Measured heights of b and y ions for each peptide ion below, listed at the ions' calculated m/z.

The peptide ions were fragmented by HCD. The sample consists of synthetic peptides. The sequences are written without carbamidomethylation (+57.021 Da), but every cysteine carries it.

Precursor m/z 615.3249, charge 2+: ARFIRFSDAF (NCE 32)
166.086 13 y1+
228.146 4 b2+
237.123 7 y2+
322.703 8 b5++
375.214 1 b3+
396.237 1 b6++
439.753 3 b7++
488.298 3 b4+
497.267 100 b8++
532.785 7 b9++
579.806 2 y9++
742.352 3 y6+
855.436 4 y7+
878.500 3 b7+
993.526 3 b8+
1002.504 15 y8+

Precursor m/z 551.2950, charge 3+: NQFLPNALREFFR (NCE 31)
175.119 5 y1+
243.109 18 b2+
390.177 8 b3+
469.256 1 y3+
469.764 2 y7++
526.785 3 y8++
575.312 98 y9++
631.854 48 y10++
705.388 100 y11++
769.417 3 y12++

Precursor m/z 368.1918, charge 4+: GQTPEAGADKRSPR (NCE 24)
186.087 17 b2+
215.138 3 y5+++
277.159 1 y7+++
287.135 4 b3+
296.167 6 y8+++
319.846 7 y9+++
322.204 100 y5++
359.204 2 y3+
379.717 7 y6++
395.211 60 y11+++
415.236 7 y7++
428.893 20 y12+++
443.746 53 y8++
479.265 61 y9++
513.230 2 b5+
543.786 33 y10++
592.313 12 y11++

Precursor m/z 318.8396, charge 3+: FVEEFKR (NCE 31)
175.119 89 y1+
225.645 31 y3++
247.144 7 b2+
290.166 3 y4++
303.214 48 y2+
354.687 16 y5++
404.222 16 y6++
450.282 69 y3+
579.325 100 y4+
708.367 89 y5+

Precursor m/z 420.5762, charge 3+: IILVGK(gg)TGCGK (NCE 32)
147.113 9 y1+
204.134 16 y2+
227.175 58 b2+
340.259 8 b3+
364.165 13 y3+
382.690 16 y6++
411.200 11 y7++
421.186 37 y4+
460.735 13 y8++
522.234 78 y5+
764.372 34 y6+
821.393 100 y7+
920.462 33 y8+

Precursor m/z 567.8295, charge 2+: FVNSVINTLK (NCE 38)
147.113 46 y1+
247.144 59 b2+
260.197 32 y2+
361.187 10 b3+
361.245 41 y3+
448.219 5 b4+
475.287 83 y4+
588.372 100 y5+
687.440 30 y6+
774.472 40 y7+
888.515 94 y8+
987.583 13 y9+

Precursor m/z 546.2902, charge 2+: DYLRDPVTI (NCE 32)
132.102 34 y1+
233.150 92 y2+
279.098 8 b2+
332.158 7 b5++
332.218 5 y3+
380.685 5 b6++
480.743 3 b8++
548.283 14 b4+
663.310 42 b5+
700.399 8 y6+
760.362 24 b6+
813.483 17 y7+
859.431 100 b7+
960.479 12 b8+

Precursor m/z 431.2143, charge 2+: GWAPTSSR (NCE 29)
175.119 4 y1+
244.108 64 b2+
262.151 1 y2+
274.145 35 y5++
309.664 5 y6++
315.145 5 b3+
349.183 6 y3+
450.231 15 y4+
547.283 100 y5+
618.321 59 y6+

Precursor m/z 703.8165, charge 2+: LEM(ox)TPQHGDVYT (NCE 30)
120.066 34 y1+
243.134 48 b2+
283.129 100 y2+
390.169 24 b3+
491.217 15 b4+
513.221 42 b9++
554.246 12 y5+
562.756 19 b10++
691.305 15 y6+
853.387 14 b7+
916.416 43 y8+
1017.464 25 y9+
1025.436 41 b9+
1124.504 89 b10+
1164.499 27 y10+
1287.567 15 b11+

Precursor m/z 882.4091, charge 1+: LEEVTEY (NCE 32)
182.081 6 y1+
243.134 83 b2+
311.124 7 y2+
372.177 100 b3+
412.171 10 y3+
471.245 10 b4+
572.293 6 b5+
701.335 3 b6+

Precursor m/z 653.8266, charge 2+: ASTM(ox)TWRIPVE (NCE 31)
148.060 44 y1+
159.076 7 b2+
247.129 12 y2+
260.124 3 b3+
344.182 100 y3+
407.159 5 b4+
425.697 12 b7++
457.266 19 y4+
482.239 10 b8++
508.207 4 b5+
524.268 6 y8++
530.766 21 b9++
574.792 7 y9++
580.300 7 b10++
613.367 36 y5+
799.446 41 y6+
850.388 34 b7+
900.494 55 y7+
963.472 58 b8+
1047.529 15 y8+
1159.593 9 b10+

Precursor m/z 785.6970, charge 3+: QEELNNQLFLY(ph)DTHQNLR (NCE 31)
175.119 28 y1+
258.108 27 b2+
288.203 5 y2+
334.185 5 y5++
384.709 14 y6++
387.151 17 b3+
402.246 25 y3+
442.223 5 y7++
530.305 39 y4+
563.737 30 y8++
620.280 62 y9++
667.363 29 y5+
693.814 100 y10++
728.321 3 b6+
750.356 44 y11++
768.411 34 y6+
814.385 5 y12++
871.406 18 y13++
883.438 38 y7+
928.428 27 y14++
984.970 9 y15++
1126.468 64 y8+
1239.552 60 y9+
1386.620 55 y10+
1499.704 14 y11+